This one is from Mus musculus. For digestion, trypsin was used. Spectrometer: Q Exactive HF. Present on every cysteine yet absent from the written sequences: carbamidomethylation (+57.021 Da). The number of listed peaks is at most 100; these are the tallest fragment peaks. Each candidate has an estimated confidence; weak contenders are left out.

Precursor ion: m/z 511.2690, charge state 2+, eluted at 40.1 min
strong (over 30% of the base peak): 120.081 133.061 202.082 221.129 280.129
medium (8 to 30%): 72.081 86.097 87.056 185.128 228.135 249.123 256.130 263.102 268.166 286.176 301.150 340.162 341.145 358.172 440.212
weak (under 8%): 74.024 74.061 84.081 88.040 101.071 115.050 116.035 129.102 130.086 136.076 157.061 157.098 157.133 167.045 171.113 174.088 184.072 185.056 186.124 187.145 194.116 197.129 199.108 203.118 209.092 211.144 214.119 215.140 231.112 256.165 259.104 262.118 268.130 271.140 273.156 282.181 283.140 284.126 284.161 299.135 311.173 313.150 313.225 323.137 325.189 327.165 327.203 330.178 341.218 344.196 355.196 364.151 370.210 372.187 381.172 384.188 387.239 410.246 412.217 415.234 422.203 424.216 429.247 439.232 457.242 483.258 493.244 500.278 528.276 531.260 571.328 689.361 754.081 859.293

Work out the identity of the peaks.
133.061,y1
280.129,y2
202.082,b2
301.150,b3
358.172,b4
457.242,b5
528.276,b6
115.050,y1-H2O
116.035,y1-NH3
262.118,y2-H2O
263.102,y2-NH3
364.151,y3-NH3
184.072,b2-H2O
185.056,b2-NH3
283.140,b3-H2O
284.126,b3-NH3
340.162,b4-H2O
341.145,b4-NH3
439.232,b5-H2O
440.212,b5-NH3
174.088,a2
273.156,a3
330.178,a4
429.247,a5
129.102,int(VG-CO)
157.098,int(VG)
157.133,int(AL-CO)
171.113,int(VA)
185.128,int(AL)
186.124,int(NV-CO)
187.145,int(LT-CO)
197.129,int(LT-H2O)
214.119,int(NV)
215.140,int(LT)
221.129,int(TF-CO)
228.135,int(GVA)
231.112,int(TF-H2O)
249.123,int(TF)
256.165,int(VGV)
268.166,int(ALT-H2O)
271.140,int(NVG)
286.176,int(ALT)
327.203,int(VGVA)
341.218,int(GVAL)
370.210,int(NVGV)
72.081,immonium V
74.061,immonium T
86.097,immonium L/I
87.056,immonium N
120.081,immonium F

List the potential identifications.
1) SNVGVALTFN [99%]